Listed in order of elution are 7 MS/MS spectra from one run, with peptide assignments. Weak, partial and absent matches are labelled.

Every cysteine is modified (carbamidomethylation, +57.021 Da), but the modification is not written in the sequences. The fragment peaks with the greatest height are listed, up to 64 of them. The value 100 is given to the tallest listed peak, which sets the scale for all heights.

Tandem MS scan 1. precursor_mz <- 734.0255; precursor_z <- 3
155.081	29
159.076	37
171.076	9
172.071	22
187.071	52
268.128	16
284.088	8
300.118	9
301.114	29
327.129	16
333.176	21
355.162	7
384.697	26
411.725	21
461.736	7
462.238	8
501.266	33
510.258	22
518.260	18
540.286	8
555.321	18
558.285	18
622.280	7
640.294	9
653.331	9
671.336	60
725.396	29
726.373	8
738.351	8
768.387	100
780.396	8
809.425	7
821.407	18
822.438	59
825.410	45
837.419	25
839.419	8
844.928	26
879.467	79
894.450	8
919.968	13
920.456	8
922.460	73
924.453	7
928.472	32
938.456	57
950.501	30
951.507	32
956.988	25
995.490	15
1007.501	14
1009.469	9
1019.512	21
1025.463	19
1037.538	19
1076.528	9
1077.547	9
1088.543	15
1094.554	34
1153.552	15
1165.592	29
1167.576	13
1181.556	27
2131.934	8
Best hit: GETGPAGRP(ox)GEVGPPGPP(ox)GPAGEK (fair); or GETGP(ox)AGRPGEVGPPGPP(ox)GPAGEK (speculative)
Too few site-determining ions to place the modification firmly.
Annotation (best match): 333.176 (y3), 501.266 (y5), 558.285 (y6), 671.336 (y7), 768.387 (y8), 384.697 (y8++), 825.410 (y9), 922.460 (y10), 461.736 (y10++), 1019.512 (y11), 510.258 (y11++), 1076.528 (y12), 928.472 (y20++), 1007.501 (y22++), 187.071 (b2), 1025.463 (b11), 1181.556 (b13), 327.129 (b4-H2O), 159.076 (a2), 1153.552 (a13), 155.081 (internal GP), 171.076 (internal P(ox)G), 268.128 (internal GPP(ox)), 300.118 (internal P(ox)GE), 355.162 (internal PAGE)

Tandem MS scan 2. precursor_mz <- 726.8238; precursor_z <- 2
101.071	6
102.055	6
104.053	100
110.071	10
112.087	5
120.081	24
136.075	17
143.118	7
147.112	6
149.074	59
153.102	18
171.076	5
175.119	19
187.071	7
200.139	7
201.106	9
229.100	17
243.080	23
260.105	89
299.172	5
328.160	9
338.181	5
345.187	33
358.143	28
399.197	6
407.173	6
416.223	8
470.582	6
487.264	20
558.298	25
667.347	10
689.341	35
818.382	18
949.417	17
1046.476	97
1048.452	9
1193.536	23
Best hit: MQFPMEMAAAP(ox)GR (firm)
Annotation: 175.119 (y1), 345.187 (y3), 416.223 (y4), 487.264 (y5), 558.298 (y6), 689.341 (y7), 818.382 (y8), 949.417 (y9), 1046.476 (y10), 1193.536 (y11), 260.105 (b2), 407.173 (b3), 328.160 (y3-NH3), 399.197 (y4-NH3), 243.080 (b2-NH3), 171.076 (internal P(ox)G), 201.106 (internal PM-CO), 229.100 (internal PM), 358.143 (internal PME), 101.071 (Q immonium), 102.055 (E immonium), 104.053 (M immonium), 112.087 (R-NH3 immonium), 120.081 (F immonium)

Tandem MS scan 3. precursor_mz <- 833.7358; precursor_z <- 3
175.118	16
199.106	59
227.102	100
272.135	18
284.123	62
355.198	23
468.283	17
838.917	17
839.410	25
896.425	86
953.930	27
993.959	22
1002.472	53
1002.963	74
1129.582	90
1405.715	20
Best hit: IGPEVPDDRDFEPSLGPVCPFR (good)
Annotation: 175.118 (y1), 1129.582 (y10), 1405.715 (y12), 838.917 (y14++), 896.425 (y15++), 953.930 (y16++), 1002.472 (y17++), 993.959 (y17-NH3++), 199.106 (internal PE-CO), 227.102 (internal PE), 272.135 (internal DR), 284.123 (internal GPE), 355.198 (internal PSLG)

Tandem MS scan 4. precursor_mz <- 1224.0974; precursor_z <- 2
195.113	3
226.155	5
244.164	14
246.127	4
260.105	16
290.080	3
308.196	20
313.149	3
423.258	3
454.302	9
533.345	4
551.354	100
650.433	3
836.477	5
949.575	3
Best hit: VCLSGSVYCEEVDIDAVPPLPK (good)
Annotation: 244.164 (y2), 454.302 (y4), 551.354 (y5), 836.477 (y8), 949.575 (y9), 260.105 (b2), 226.155 (y2-H2O), 195.113 (internal PP), 290.080 (internal CE), 308.196 (internal PPL)

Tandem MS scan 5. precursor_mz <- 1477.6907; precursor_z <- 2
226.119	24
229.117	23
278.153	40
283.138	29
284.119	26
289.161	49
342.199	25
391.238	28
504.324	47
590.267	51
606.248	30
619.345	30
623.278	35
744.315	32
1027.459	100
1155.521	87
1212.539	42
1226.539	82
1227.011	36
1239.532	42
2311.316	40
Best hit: GPEGPQGPP(ox)GHQGPP(ox)GPDECEILDIIMK (speculative)
Annotation: 278.153 (y2), 391.238 (y3), 504.324 (y4), 619.345 (y5), 284.119 (b3), 623.278 (b7), 1027.459 (b11), 1155.521 (b12), 1212.539 (b13), 606.248 (b7-NH3), 226.119 (internal PQ), 229.117 (internal LD), 283.138 (internal GPQ), 342.199 (internal ILD), 590.267 (internal PP(ox)GHQG)

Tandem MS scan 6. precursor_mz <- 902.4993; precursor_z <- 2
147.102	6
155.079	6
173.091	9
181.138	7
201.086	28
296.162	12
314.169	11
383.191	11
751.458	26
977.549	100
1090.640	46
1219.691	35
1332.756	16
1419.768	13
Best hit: AEAGRVELELSMTKLR picked at isotope +1 (tentative)
Annotation: 977.549 (y8), 1090.640 (y9), 1219.691 (y10), 201.086 (b2), 173.091 (a2)

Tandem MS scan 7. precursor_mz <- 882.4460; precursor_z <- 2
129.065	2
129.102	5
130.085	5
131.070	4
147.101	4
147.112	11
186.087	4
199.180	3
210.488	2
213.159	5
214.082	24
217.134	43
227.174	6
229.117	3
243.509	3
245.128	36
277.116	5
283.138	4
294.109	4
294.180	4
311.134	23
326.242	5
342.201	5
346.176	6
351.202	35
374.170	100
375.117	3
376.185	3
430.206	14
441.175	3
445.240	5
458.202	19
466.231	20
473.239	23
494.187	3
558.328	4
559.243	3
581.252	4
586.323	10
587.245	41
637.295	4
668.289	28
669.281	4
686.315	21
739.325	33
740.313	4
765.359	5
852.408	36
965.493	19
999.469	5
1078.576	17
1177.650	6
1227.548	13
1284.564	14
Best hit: (fo)-GQPFEVLIIASDDGFK (good)
Annotation: 147.112 (y1), 294.180 (y2), 351.202 (y3), 466.231 (y4), 581.252 (y5), 668.289 (y6), 739.325 (y7), 852.408 (y8), 965.493 (y9), 1078.576 (y10), 1177.650 (y11), 214.082 (b2), 311.134 (b3), 458.202 (b4), 587.245 (b5), 686.315 (b6), 129.102 (y1-H2O), 130.085 (y1-NH3), 294.109 (b3-NH3), 441.175 (b4-NH3), 669.281 (b6-NH3), 186.087 (a2), 283.138 (a3), 430.206 (a4), 199.180 (internal LI-CO), 213.159 (internal VL), 217.134 (internal PF-CO), 227.174 (internal LI), 229.117 (internal EV), 245.128 (internal PF), 277.116 (internal FE), 326.242 (internal VLI), 342.201 (internal EVL), 374.170 (internal PFE), 375.117 (internal SDDG), 376.185 (internal FEV), 473.239 (internal PFEV), 586.323 (internal PFEVL)

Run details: Sampled organism(s): Homo sapiens. The study examines how intrinsic aging and photoaging change the proteomic composition of the human dermal extracellular matrix. Skin from six donors in two groups (likely young and aged) was sampled at the hip, the inner arm (sun-protected) and the forearm (sun-exposed). Each sample was split into sequential cellular, soluble ECM and insoluble ECM fractions, which were analysed separately. Recorded for this sample: material: skin, hip. Enzymatic digestion was performed using trypsin. Mass spectrometer: LTQ Orbitrap Velos.